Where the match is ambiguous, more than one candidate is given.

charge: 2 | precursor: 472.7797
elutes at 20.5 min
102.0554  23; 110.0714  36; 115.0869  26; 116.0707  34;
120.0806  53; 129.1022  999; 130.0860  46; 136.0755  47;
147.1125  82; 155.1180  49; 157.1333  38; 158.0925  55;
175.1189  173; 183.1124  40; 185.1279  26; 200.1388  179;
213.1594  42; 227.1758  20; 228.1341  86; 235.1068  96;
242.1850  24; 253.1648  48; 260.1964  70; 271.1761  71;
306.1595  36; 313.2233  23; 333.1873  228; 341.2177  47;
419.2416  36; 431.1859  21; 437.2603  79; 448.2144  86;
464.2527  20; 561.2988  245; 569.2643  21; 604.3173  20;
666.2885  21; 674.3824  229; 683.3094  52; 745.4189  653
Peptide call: AKAILDASR (99%)
Modifications: none
Formula: C40H73N13O13
Cleavages seen: 7 of 8
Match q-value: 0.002
Organism: Homo sapiens
Stretches of unproven order: A7-S8
Labelled peaks:
745.4189	y7
561.2988	y5
674.3824	y6
333.1873	y3
200.1388	b2
175.1189	y1
448.2144	y4
437.2603	y8 2+
271.1761	b3
158.0925	y1-NH3
253.1648	b3-H2O
183.1124	b2-NH3
157.1333	int AI-CO
185.1279	int AI
313.2233	int KAI
431.1859	y4-NH3
227.1758	int IL

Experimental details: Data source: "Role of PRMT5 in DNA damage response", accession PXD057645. Origin (species): Homo sapiens. Sample conditions: treatment: untreated. The peptides result from digestion with trypsin. Instrument = Orbitrap Exploris 240; fragmentation = HCD.